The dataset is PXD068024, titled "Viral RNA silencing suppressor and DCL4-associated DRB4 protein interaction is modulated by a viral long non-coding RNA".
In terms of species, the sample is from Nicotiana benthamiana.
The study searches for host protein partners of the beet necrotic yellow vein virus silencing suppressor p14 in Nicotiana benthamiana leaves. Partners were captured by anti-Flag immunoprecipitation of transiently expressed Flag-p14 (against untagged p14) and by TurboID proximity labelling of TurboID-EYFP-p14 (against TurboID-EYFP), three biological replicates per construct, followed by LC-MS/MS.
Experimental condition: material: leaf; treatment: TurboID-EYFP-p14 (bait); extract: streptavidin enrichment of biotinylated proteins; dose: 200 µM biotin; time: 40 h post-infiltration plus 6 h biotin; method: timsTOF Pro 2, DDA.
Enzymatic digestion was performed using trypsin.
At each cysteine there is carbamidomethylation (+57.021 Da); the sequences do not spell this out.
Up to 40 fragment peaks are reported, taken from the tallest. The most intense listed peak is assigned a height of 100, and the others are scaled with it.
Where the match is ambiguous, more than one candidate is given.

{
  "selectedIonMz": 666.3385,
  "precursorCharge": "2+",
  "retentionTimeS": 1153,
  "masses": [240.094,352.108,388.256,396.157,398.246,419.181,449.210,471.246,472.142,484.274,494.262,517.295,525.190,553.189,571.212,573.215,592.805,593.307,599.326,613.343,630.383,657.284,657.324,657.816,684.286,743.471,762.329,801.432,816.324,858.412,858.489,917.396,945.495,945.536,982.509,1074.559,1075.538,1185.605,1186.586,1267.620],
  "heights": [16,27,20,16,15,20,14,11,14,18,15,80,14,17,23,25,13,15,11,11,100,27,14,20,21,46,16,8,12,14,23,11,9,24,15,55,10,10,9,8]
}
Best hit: EQESDIIELQK (prob. 50%); else EQESDILELQK (prob. 50%)
Ion assignments (first sequence): 240.09 = b2-18, 388.26 = y3, 471.25 = DIIE internal, 484.27 = IELQ internal, 517.30 = y4, 592.81 = y10-18(2+), 593.31 = y10-17(2+), 630.38 = y5, 657.32 = precursor-18(2+), 657.82 = precursor-17(2+), 684.29 = b6-18, 743.47 = y6, 858.49 = y7, 945.54 = y8, 1074.56 = y9, 1185.61 = y10-17